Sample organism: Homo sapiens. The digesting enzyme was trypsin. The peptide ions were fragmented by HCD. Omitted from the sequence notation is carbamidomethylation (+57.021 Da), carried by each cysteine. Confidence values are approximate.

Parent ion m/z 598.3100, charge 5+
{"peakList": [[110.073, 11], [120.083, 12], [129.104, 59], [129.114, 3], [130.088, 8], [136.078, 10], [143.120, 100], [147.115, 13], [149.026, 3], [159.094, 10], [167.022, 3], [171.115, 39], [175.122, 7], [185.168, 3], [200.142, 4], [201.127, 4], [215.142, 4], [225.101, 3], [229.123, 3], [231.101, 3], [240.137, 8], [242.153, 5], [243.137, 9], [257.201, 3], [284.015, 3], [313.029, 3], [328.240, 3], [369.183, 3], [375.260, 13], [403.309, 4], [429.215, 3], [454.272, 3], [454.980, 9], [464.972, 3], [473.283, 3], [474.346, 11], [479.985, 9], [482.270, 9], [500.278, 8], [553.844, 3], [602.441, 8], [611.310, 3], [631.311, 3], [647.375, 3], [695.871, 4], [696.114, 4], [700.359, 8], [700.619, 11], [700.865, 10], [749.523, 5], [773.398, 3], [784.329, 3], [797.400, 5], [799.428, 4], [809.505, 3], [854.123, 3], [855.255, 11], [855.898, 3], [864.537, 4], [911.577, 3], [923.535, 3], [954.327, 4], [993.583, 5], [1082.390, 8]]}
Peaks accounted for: 147.115 (y1 +K), 403.309 (y3 +KK), 474.346 (y4 +A), 602.441 (y5 +K), 749.523 (y6 +F), 375.260 (y6++), 864.537 (y7 +D), 993.583 (y8 +E), 553.844 (y9++ +I), 773.398 (y19+++), 171.115 (b2 +AV), 799.428 (b7), 129.104 (y1-H2O), 130.088 (y1-NH3), 257.201 (y2-H2O), 695.871 (y12-NH3++), 143.120 (a2), 200.142 (int(KA)), 201.127 (int(VE-CO)), 215.142 (int(IE-CO)), 225.101 (int(SH)), 229.123 (int(VE)), 243.137 (int(IE)), 328.240 (int(KAK)), 500.278 (int(EEKI)), 110.073 (imm H), 120.083 (imm F), 159.094 (imm W)
Peptide call: AVEEKIEWLESHQ[+0.9840]DADIEDFKAKKK, 85%; AVEEKIEWLESHQDADIEDFKAKKK selected as M+1, 5%
Modified residues: deamidation on Q13
Chemical formula: C133H207N33O45
Error: +7.1 ppm
Backbone bonds with an ion: 11 of 24
Species: Homo sapiens
Neutral mass: 2986.514 Da
Residues the ladder does not order: A1-V2, E3-I6, W8-D16